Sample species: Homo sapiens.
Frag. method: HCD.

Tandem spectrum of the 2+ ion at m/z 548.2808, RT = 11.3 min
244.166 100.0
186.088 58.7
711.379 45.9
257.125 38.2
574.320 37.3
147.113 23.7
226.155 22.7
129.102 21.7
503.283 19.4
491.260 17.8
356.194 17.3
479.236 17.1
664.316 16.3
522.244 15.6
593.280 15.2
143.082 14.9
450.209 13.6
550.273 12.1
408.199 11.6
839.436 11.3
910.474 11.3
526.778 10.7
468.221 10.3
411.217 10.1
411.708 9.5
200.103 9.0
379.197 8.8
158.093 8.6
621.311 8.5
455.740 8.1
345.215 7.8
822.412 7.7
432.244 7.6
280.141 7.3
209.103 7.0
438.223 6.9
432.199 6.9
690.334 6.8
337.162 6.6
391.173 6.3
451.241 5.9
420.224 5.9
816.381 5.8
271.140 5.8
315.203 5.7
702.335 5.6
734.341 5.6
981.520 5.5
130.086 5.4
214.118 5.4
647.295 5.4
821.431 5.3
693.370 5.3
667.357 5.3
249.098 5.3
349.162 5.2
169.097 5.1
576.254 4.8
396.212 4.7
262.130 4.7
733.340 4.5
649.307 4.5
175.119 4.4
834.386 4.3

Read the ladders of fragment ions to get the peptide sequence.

Precursor: m/z 548.2808; charge: 2+; neutral mass: 1094.547 Da.

y-ion series, C-terminus onward, starting at 19.018 (water plus a proton):
y1 147.113: +128.095 = K
y2 244.166: +97.053 = P
y3 345.215: +101.049 = T
y4 432.244: +87.029 = S
y5 503.283: +71.039 = A
y6 574.320: +71.037 = A
y7 711.379: +137.059 = H
y8 839.436: +128.057 = Q
y9 910.474: +71.038 = A
y10 981.520: +71.046 = A
From the end of the y ladder to the whole peptide (MH+): 114.03 = a mass that would fit N, or G + G

In the b series, reading runs from the N-terminus and begins at a proton (1.007):
b2 186.088: +185.081 = possibly A + N, or G + Q
b3 257.125: +71.037 = A
b5 522.244: +265.119 = possibly H + Q
b6 593.280: +71.036 = A
b7 664.316: +71.036 = A

Putting the steps together: {114.03}AAQHAASTPK. This is not a full sequence.

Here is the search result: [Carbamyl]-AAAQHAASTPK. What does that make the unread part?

114.03: [Carbamyl]-A, 114.043 by calculation
Peptide mass: 1094.547 Da (calculated).

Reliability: near certain
Peak identities:
147.113 y1+
244.166 y2+
345.215 y3+
432.244 y4+
503.283 y5+
574.320 y6+
711.379 y7+
356.194 y7++
839.436 y8+
420.224 y8++
910.474 y9+
455.740 y9++
981.520 y10+
491.260 y10++
186.088 b2+
257.125 b3+
522.244 b5+
593.280 b6+
664.316 b7+
129.102 y1-H2O+
130.086 y1-NH3+
226.155 y2-H2O+
693.370 y7-H2O+
821.431 y8-H2O+
822.412 y8-NH3+
411.217 y8-H2O++
411.708 y8-NH3++
576.254 b6-NH3+
647.295 b7-NH3+
733.340 b8-H2O+
834.386 b9-H2O+
158.093 a2+
143.082 int(AA)
200.103 int(AQ)
209.103 int(HA)
271.140 int(AAQ)
280.141 int(HAA)
337.162 int(AQH)
408.199 int(AAQH)